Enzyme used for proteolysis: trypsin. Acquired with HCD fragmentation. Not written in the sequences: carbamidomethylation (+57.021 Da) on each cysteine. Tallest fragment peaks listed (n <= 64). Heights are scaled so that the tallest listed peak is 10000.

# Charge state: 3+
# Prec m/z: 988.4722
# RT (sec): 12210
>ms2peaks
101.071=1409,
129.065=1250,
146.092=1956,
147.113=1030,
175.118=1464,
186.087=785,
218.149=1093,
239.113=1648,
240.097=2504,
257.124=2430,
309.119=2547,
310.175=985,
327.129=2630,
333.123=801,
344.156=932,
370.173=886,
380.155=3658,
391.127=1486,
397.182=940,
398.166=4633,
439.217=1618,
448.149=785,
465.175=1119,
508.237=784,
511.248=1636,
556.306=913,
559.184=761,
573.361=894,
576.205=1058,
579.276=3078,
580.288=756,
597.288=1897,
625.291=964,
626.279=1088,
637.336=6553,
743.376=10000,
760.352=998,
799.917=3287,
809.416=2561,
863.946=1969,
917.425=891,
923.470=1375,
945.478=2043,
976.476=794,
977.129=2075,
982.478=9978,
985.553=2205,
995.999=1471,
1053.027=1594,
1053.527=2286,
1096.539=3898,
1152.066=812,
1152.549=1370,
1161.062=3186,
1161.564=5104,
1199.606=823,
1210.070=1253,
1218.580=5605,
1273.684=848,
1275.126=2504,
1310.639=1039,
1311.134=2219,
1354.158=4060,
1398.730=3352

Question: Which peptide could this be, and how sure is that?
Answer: QQSALDESNTYQLPDGSRVELTPMQR
Confidence: 0.99

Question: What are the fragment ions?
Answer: 101.071 [a1], 175.118 [y1], 239.113 [b2-H2O], 240.097 [b2-NH3], 257.124 [b2], 327.129 [b3-NH3], 344.156 [b3], 397.182 [b4-H2O], 398.166 [b4-NH3], 511.248 [b5-NH3], 556.306 [y9-H2O²⁺], 625.291 [b6-H2O], 626.279 [b6-NH3], 637.336 [y11²⁺], 743.376 [y13²⁺], 799.917 [y14²⁺], 863.946 [y15²⁺], 945.478 [y16²⁺], 982.478 [p-H2O³⁺], 995.999 [y17²⁺], 1053.027 [y18²⁺], 1053.527 [y18²⁺ 13C], 1096.539 [y19²⁺], 1152.066 [y20-H2O²⁺], 1152.549 [y20-NH3²⁺], 1161.062 [y20²⁺], 1161.564 [y20²⁺ 13C], 1210.070 [y21-NH3²⁺], 1218.580 [y21²⁺], 1275.126 [y22²⁺], 1310.639 [y23²⁺], 1311.134 [y23²⁺ 13C], 1354.158 [y24²⁺]

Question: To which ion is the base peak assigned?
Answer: The peak at m/z 743.376 belongs to y13²⁺, i.e. the last 13 residues (PDGSRVELTPMQR), charge 2+.